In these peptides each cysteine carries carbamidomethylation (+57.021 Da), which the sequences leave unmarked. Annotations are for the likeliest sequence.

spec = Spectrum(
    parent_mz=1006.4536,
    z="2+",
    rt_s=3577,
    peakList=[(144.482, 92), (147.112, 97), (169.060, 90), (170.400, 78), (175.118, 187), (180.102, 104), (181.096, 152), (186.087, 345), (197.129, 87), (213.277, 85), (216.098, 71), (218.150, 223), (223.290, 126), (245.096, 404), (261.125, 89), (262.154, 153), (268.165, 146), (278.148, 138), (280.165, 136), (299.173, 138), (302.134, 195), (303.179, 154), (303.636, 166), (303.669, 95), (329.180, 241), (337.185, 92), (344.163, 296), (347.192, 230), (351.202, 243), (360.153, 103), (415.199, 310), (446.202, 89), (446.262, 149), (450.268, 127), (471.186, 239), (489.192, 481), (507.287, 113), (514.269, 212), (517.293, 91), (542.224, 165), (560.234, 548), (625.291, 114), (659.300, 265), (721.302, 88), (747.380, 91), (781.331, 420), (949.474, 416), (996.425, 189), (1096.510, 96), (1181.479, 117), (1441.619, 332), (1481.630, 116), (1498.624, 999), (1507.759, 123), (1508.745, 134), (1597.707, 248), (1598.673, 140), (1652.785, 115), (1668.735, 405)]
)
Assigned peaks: y1 +R 175.118, y6 781.331, y8 +SQ 996.425, y10 +GQ 1181.479, y12 +PY 1441.619, y12++ 721.302, y13 +G 1498.624, y14 +V 1597.707, y15 +A 1668.735, b2 +M[Oxidation]P 245.096, b3 +V 344.163, b4 +A 415.199, b5 +V 514.269, y13-NH3 1481.630, b2-CH4SO 181.096, b3-CH4SO 280.165, b4-CH4SO 351.202, b5-CH4SO 450.268, b6-CH4SO 507.287, int(PVA) 268.165, int(PYGQ) 446.202
Matches:
  M[Oxidation]PVAVGPYGQSQPSCFDR: 99%
Molecular formula: C86H130N24O28S2
Calculated mass: 2010.8928 Da
Matched intensity: 46%
Bond coverage: 9 of 17
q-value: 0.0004
Neutral mass: 2010.893 Da

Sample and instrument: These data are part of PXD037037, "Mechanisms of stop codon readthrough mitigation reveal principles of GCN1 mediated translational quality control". Organisms in this study: Caenorhabditis elegans and Homo sapiens. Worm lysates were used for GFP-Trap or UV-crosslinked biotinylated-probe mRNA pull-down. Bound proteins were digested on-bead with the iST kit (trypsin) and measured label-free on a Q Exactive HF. Protease: trypsin. The spectra come from Q Exactive HF, and fragmentation was by HCD.